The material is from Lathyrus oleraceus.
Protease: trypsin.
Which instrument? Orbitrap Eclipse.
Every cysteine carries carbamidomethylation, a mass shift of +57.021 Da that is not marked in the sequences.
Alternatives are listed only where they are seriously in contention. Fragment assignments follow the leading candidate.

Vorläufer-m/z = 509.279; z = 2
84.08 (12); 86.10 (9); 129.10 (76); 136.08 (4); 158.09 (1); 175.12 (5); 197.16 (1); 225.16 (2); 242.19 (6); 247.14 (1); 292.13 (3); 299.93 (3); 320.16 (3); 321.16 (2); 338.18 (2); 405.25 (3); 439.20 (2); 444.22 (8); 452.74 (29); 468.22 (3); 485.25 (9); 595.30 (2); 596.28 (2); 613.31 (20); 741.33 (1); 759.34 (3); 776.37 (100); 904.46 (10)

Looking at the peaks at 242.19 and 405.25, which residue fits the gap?
Difference 163.06, in line with tyrosine (Y) (residue mass 163.06).

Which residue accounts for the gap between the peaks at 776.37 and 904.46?
The observed gap, 128.09, agrees with the residue mass of lysine (K), 128.09.

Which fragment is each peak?
175.12 is y1 +R | 338.18 is y2 +Y | 485.25 is y3 +F | 613.31 is y4 +Q | 776.37 is y5 +Y | 904.46 is y6 +K | 452.74 is y6²⁺ | 242.19 is b2 +IK | 405.25 is b3 +Y | 158.09 is y1-NH3 | 321.16 is y2-NH3 | 468.22 is y3-NH3 | 595.30 is y4-H2O | 596.28 is y4-NH3 | 759.34 is y5-NH3 | 444.22 is y6-NH3²⁺ | 225.16 is b2-NH3 | 292.13 is int. YQ | 439.20 is int. YQF | 84.08 is Imm-K-NH3 | 86.10 is Imm-L/I | 136.08 is Imm-Y

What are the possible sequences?
IKYQFYR - 0.99

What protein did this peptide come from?
Photosystem I reaction center subunit II, chloroplastic (KIW84_046436, A0A9D4XR09, Pisum sativum), residues 146 to 152; the same sequence is also encoded elsewhere (other genes: 1).

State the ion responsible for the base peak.
At m/z 776.37: y5, corresponding to the last 5 residues (YQFYR), charge 1+.